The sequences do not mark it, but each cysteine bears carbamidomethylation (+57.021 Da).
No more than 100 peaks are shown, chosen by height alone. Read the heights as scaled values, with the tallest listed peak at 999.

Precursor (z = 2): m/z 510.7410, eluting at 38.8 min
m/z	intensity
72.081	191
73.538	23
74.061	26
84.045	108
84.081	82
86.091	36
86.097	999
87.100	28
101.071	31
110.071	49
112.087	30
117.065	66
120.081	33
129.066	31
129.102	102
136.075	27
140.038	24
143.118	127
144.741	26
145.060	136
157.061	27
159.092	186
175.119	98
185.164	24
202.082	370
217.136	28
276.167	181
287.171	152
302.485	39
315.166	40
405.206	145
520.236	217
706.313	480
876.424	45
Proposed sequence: SGGLWDETR, 99%
Precursor mass error: +0.2 ppm
Intensity explained: 79%
Backbone bonds with an ion: 7 of 8
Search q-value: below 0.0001
Residues the ladder does not order: S1-G2
What each peak is: T immonium = 74.061; E-H2O immonium = 84.045; L/I immonium = 86.097; L/I immonium M+1 = 87.100; R-NH3 immonium = 112.087; a2+ = 117.065; b2+ = 145.060; W immonium = 159.092; y1+ = 175.119; b3+ = 202.082; y2+ = 276.167; a4+ = 287.171; b4+ = 315.166; y3+ = 405.206; y4+ = 520.236; y5+ = 706.313; y7+ = 876.424

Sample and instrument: Species sampled: Microbacterium sp. Recorded for this sample: strain: HG3. The proteins were cleaved with trypsin. Data were collected on Q Exactive HF.